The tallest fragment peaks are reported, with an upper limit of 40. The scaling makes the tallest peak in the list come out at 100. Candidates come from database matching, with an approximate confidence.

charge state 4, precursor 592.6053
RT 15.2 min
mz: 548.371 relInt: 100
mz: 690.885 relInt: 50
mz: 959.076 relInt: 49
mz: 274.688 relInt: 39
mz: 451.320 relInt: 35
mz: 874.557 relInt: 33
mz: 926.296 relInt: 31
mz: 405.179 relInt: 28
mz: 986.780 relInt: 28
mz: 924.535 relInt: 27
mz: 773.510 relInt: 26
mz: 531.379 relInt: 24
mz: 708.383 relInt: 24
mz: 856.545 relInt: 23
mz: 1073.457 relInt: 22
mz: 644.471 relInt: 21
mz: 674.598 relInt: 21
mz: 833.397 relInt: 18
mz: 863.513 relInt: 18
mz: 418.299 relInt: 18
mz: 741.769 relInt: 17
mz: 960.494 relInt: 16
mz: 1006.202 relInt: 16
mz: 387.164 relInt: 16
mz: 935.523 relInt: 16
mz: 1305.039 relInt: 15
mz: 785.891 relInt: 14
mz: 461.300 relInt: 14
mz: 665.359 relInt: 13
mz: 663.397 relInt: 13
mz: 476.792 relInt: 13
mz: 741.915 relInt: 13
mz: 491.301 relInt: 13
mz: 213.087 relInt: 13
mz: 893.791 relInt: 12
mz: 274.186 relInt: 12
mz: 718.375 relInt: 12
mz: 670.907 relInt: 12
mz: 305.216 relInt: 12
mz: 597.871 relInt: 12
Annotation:
m/z 548.371: y2
m/z 690.885: y10^2
m/z 274.688: y2^2
m/z 451.320: y1
m/z 874.557: b5
m/z 405.179: internal PGYS
m/z 773.510: b4
m/z 531.379: b2
m/z 856.545: b5-H2O
m/z 644.471: b3
m/z 863.513: y5
m/z 418.299: b1
m/z 663.397: y3
m/z 213.087: internal DP
m/z 305.216: tag ion
Putative IDs:
  (+304.21)-LLLETLPGYSLSLDPK(+304.21) | 99%
Modifications: a TMTpro tag on the N-terminus and a TMTpro tag on K16; Chemical formula: C98[13C]14H185N19[15N]4O31; Calculated mass: 2366.3958 Da; Error: -1.6 ppm; Explained intensity: 50%; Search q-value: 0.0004; From protein: Trafficking protein particle complex subunit 9 (TRAPPC9, Q96Q05); Position in protein: 431-446; Measured neutral mass: 2366.392 Da

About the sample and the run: Species: Homo sapiens. Recorded for this sample: run type: fraction series; material: spinal cord tissue; extract: high-pH reversed-phase peptide fraction; fraction: 28. Digestion of the proteins employed trypsin. Fragment spectra were generated by HCD and measured on Orbitrap Astral.